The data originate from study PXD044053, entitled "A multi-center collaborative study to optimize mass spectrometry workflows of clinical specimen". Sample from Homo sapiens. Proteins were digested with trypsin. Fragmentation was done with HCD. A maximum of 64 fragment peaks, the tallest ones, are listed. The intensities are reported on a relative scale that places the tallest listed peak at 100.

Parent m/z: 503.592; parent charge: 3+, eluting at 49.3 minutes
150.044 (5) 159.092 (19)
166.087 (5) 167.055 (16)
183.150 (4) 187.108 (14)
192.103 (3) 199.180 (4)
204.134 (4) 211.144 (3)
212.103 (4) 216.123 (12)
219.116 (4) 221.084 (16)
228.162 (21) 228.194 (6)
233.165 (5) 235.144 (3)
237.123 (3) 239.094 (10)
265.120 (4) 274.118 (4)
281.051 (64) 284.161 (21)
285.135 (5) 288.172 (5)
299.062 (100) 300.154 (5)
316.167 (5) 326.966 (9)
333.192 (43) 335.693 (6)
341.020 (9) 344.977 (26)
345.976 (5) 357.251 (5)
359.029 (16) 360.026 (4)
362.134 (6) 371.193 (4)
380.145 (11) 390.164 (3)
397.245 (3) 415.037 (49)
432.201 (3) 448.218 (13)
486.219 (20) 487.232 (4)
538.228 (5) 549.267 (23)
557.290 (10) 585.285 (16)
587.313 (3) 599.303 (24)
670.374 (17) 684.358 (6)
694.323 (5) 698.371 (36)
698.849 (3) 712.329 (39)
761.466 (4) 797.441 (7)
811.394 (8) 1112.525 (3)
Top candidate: IPK(+58.01)SDVVYTDWK [75%]
Precursor neutral mass: 1507.754 Da
Labelled peaks:
150.044 (5)[unknown] 159.092 (19)[imm(W)]
166.087 (5)[unknown] 167.055 (16)[unknown]
183.150 (4)[a2] 187.108 (14)[unknown]
192.103 (3)[unknown] 199.180 (4)[unknown]
204.134 (4)[unknown] 211.144 (3)[b2]
212.103 (4)[unknown] 216.123 (12)[unknown]
219.116 (4)[unknown] 221.084 (16)[unknown]
228.162 (21)[unknown] 228.194 (6)[unknown]
233.165 (5)[unknown] 235.144 (3)[unknown]
237.123 (3)[unknown] 239.094 (10)[unknown]
265.120 (4)[unknown] 274.118 (4)[unknown]
281.051 (64)[unknown] 284.161 (21)[unknown]
285.135 (5)[unknown] 288.172 (5)[unknown]
299.062 (100)[unknown] 300.154 (5)[b5++]
316.167 (5)[y2-NH3] 326.966 (9)[unknown]
333.192 (43)[y2] 335.693 (6)[unknown]
341.020 (9)[unknown] 344.977 (26)[unknown]
345.976 (5)[unknown] 357.251 (5)[unknown]
359.029 (16)[unknown] 360.026 (4)[unknown]
362.134 (6)[internal YTD-H2O] 371.193 (4)[internal PK(+58.01)S]
380.145 (11)[internal YTD] 390.164 (3)[unknown]
397.245 (3)[b3] 415.037 (49)[unknown]
432.201 (3)[unknown] 448.218 (13)[y3]
486.219 (20)[internal PK(+58.01)SD] 487.232 (4)[unknown]
538.228 (5)[unknown] 549.267 (23)[y4]
557.290 (10)[unknown] 585.285 (16)[internal PK(+58.01)SDV]
587.313 (3)[unknown] 599.303 (24)[b5]
670.374 (17)[a6] 684.358 (6)[internal PK(+58.01)SDVV]
694.323 (5)[y5-H2O] 698.371 (36)[b6]
698.849 (3)[unknown] 712.329 (39)[y5]
761.466 (4)[unknown] 797.441 (7)[b7]
811.394 (8)[y6] 1112.525 (3)[y9]